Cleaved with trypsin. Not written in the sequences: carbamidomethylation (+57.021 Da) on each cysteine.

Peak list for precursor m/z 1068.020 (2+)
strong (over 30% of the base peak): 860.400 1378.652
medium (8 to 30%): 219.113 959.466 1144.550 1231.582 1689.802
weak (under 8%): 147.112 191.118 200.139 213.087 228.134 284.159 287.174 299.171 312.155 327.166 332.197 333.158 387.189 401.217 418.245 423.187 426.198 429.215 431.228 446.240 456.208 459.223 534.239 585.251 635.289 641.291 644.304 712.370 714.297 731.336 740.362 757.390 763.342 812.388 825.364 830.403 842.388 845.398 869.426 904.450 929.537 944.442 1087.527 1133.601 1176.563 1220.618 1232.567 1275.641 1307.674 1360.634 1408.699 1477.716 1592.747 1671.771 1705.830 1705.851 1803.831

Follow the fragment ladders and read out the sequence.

The precursor ion at m/z 1068.020 carries charge 2+, so its neutral mass is 2134.025 Da.

y ions, from the C-terminus, starting at water plus a proton (19.018):
y1 147.112: +128.094 = K
y? 534.239: +387.127 = a stretch of undetermined residues
y? 635.289: +101.050 = T
y? 763.342: +128.053 = Q
y? 860.400: +97.058 = P
y? 959.466: +99.066 = V
y? 1087.527: +128.061 = Q
y? 1144.550: +57.023 = G
y? 1231.582: +87.032 = S
y? 1378.652: +147.070 = F
y? 1477.716: +99.064 = V
y? 1592.747: +115.031 = D
y? 1689.802: +97.055 = P
y? 1803.831: +114.029 = N
From the last y ion to the whole peptide (MH+): 331.20 = a stretch of undetermined residues

In the b series, reading runs from the N-terminus and begins at a proton (1.007):
b2 219.113: +218.106 = perhaps A + F (order unknown)
b3 332.197: +113.084 = L/I
b4 446.240: +114.043 = N
b? 757.390: +311.150 = a stretch of undetermined residues
b? 904.450: +147.060 = F
b? 1176.563: +272.113 = a stretch of undetermined residues
b? 1275.641: +99.078 = V

Combined: <gap 218.106>LNPDVFSGQVPQT<gap 387.127>K. These steps give only the mass of each gap. Each L may be isoleucine.

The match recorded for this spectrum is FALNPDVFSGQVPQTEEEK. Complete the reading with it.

218.106: FA, 218.106 by calculation
387.127: EEE, 387.128 by calculation
The whole peptide comes to 2134.022 Da, against 2134.025 measured.

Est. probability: 99%
Ions assigned: y7+ (860.400) | y12+ (1378.652) | y15+ (1689.802) | y11+ (1231.582) | b2+ (219.113) | y10+ (1144.550) | y8+ (959.466) | y5+ (635.289) | b3+ (332.197) | internal LN (228.134) | y15++ (845.398) | a2+ (191.118) | internal PDV (312.155) | y7-H2O+ (842.388) | b6-NH3+ (641.291) | b4+ (446.240) | y13+ (1477.716) | internal PD (213.087) | b7-NH3+ (740.362) | internal PQTEEE (714.297) | internal PQTEE (585.251) | y4+ (534.239) | b7+ (757.390) | y14+ (1592.747) | b12+ (1275.641) | internal PDVF (459.223) | y16+ (1803.831) | y15-H2O+ (1671.771) | internal NPDV (426.198) | internal ALN (299.171) | y1+ (147.112) | b8+ (904.450) | y3-H2O+ (387.189) | y9+ (1087.527) | internal PQTE (456.208) | b4-NH3+ (429.215) | y12-H2O+ (1360.634) | b11+ (1176.563) | internal LN-CO (200.139) | a4+ (418.245) | y6+ (763.342) | internal PQT (327.166)